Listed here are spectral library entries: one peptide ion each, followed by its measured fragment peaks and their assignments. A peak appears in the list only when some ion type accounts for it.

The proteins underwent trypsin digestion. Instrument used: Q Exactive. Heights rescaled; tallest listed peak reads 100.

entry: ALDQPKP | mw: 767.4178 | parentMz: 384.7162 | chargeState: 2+
mz | rel. int. | annotation
157.133 | 70 | a2
185.128 | 14 | b2
226.155 | 100 | y2-18
244.167 | 6 | y2
300.154 | 5 | b3
341.219 | 20 | y3
451.264 | 3 | y4-18
452.255 | 7 | y4-17
584.305 | 15 | y5
697.387 | 5 | y6
//
Conf.: 98%